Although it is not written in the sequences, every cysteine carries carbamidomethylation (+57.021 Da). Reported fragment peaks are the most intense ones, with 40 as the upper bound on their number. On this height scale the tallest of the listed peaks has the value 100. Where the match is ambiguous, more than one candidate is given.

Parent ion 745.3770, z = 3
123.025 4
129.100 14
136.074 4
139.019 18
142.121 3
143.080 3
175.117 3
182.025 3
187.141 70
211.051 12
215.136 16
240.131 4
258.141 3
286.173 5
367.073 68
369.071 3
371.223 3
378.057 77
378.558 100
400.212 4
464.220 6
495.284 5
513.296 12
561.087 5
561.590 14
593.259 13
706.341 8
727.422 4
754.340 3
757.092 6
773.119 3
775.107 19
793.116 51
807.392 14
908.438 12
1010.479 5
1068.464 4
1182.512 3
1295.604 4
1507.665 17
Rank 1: TIAAEKLPDLNCTTIESAMR (confidence 99%)
Chemical formula: C93H160N26O33S2
Monoisotopic mass: 2233.1083 Da
Matched intensity: 31%
Cleavages seen: 12 of 19
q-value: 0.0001
Measured neutral mass: 2233.109 Da
Residues the ladder does not order: T1-I2, A4-L7, P8-D9, S17-M19
Interpreted peaks:
123.025 4 unassigned
129.100 14 unassigned
136.074 4 unassigned
139.019 18 unassigned
142.121 3 unassigned
143.080 3 unassigned
175.117 3 y1
182.025 3 unassigned
187.141 70 a2
211.051 12 unassigned
215.136 16 b2
240.131 4 unassigned
258.141 3 unassigned
286.173 5 b3
367.073 68 unassigned
369.071 3 unassigned
371.223 3 int(EKL)
378.057 77 unassigned
378.558 100 unassigned
400.212 4 int(AAEK)
464.220 6 y4
495.284 5 unassigned
513.296 12 unassigned
561.087 5 unassigned
561.590 14 unassigned
593.259 13 y5
706.341 8 y6
727.422 4 b7
754.340 3 y13^2
757.092 6 unassigned
773.119 3 unassigned
775.107 19 unassigned
793.116 51 unassigned
807.392 14 y7
908.438 12 y8
1010.479 5 y18^2
1068.464 4 y9
1182.512 3 y10
1295.604 4 y11
1507.665 17 y13

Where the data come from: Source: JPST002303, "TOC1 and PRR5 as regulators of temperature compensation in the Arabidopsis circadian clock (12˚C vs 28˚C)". organism=Arabidopsis thaliana. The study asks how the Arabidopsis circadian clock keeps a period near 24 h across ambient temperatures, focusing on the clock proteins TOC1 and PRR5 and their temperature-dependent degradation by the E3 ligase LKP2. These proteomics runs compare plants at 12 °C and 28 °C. Cleavage enzyme: trypsin. Spectra from Orbitrap Exploris 480, fragmentation method HCD.